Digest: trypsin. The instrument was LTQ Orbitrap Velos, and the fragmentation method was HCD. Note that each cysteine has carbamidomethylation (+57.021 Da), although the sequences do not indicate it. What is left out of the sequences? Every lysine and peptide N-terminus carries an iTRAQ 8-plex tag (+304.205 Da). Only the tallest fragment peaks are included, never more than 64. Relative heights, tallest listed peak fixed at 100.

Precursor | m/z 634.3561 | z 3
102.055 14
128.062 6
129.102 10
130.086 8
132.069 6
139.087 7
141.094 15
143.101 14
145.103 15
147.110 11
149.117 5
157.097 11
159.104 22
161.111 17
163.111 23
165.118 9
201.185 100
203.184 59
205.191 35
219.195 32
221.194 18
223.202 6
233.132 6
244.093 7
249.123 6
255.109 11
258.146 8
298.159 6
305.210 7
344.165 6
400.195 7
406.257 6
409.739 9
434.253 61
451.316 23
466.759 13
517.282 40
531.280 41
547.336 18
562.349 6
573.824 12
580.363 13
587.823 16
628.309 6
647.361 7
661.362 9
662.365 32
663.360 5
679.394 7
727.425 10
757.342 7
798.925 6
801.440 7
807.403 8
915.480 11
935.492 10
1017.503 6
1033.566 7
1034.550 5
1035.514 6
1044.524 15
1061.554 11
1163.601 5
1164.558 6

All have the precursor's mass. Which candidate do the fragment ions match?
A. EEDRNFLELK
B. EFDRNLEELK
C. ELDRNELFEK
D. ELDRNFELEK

Answer: C
Series b and y, matched ions: 2 for A, 2 for B, 12 for C and 8 for D.

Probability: 0.99
Fragment assignments: 102.055 [imm. E], 305.210 [intact tag], 400.195 [internal RNE], 406.257 [a1], 409.739 [b4^2+], 434.253 [b1], 451.316 [y1], 466.759 [b5^2+], 531.280 [b6^2+], 547.336 [b2], 562.349 [y2-18], 580.363 [y2], 587.823 [b7^2+], 661.362 [b8^2+], 662.365 [b3], 663.360 [b3 13C], 727.425 [y3], 801.440 [b4-17], 915.480 [b5-17], 1033.566 [a6], 1044.524 [b6-17], 1061.554 [b6]